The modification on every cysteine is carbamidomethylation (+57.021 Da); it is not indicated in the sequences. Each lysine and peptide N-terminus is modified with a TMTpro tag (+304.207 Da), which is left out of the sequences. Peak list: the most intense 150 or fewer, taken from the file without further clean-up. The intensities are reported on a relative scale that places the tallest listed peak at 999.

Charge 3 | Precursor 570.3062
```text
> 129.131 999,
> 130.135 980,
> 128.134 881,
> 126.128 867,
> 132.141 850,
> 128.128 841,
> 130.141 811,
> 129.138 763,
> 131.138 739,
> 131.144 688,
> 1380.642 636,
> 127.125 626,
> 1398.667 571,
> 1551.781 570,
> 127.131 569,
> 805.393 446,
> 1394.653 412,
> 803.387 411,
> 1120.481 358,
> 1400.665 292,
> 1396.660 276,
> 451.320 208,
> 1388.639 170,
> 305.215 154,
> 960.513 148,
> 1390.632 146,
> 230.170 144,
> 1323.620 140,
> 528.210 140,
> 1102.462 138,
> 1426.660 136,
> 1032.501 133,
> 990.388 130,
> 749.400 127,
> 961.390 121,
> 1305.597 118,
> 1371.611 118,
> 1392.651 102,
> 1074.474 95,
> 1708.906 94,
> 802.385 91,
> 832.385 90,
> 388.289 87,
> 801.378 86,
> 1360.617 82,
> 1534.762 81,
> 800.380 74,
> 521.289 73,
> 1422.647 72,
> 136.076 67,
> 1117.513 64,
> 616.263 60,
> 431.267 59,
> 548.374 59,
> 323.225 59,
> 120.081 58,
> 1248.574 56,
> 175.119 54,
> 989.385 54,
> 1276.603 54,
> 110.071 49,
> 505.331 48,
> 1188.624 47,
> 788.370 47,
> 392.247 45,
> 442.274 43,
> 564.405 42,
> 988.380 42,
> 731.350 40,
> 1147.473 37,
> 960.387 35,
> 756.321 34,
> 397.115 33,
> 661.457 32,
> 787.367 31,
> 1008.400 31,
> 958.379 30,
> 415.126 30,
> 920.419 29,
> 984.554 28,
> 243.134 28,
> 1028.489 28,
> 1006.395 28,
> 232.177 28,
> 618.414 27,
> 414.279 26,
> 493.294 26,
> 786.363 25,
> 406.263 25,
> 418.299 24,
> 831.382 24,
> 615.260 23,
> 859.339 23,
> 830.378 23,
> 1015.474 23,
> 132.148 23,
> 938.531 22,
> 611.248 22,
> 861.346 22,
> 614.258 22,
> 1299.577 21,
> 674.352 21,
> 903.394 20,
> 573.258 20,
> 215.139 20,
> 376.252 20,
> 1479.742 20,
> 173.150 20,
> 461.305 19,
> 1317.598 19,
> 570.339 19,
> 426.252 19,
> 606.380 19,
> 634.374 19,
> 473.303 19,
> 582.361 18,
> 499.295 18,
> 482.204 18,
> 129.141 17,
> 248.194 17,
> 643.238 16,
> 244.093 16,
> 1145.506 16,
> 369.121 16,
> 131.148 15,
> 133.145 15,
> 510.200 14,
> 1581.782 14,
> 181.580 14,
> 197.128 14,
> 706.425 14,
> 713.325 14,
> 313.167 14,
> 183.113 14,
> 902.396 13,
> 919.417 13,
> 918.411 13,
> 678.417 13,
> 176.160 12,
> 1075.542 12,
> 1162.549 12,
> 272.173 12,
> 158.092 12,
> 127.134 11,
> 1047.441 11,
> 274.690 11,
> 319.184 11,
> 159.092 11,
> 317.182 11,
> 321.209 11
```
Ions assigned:
* 126.128 = reporter ion
* 127.125 = reporter ion
* 127.131 = reporter ion
* 127.134 = reporter ion
* 128.128 = reporter ion
* 128.134 = reporter ion
* 129.131 = reporter ion
* 129.138 = reporter ion
* 129.141 = reporter ion
* 130.135 = reporter ion
* 130.141 = reporter ion
* 131.138 = reporter ion
* 131.144 = reporter ion
* 131.148 = reporter ion
* 132.141 = reporter ion
* 132.148 = reporter ion
* 133.145 = reporter ion
* 305.215 = intact tag
* 392.247 = b1
* 451.320 = y1
* 493.294 = a2
* 521.289 = b2
* 564.405 = y2
* 606.380 = a3
* 634.374 = b3
* 749.400 = b4
* 960.513 = y5
* 1075.542 = y6
* 1117.513 = a7
* 1145.506 = b7
* 1188.624 = y7
* 1708.906 = parent
Best hit: SEIDMNEIK with a sodium ion in place of a proton (+21.982 Da) (unlocalised) - toss-up, 40%
Observed mass: 1707.897 Da

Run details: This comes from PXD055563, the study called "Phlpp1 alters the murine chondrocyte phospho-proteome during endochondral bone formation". Biological source: Mus musculus. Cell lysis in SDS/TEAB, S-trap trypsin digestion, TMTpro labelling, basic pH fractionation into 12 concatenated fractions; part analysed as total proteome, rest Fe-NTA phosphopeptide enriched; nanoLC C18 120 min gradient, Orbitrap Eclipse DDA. Conditions of this sample: material: chondrocytes; extract: total protein (unenriched); fraction: 08. The digestion used trypsin.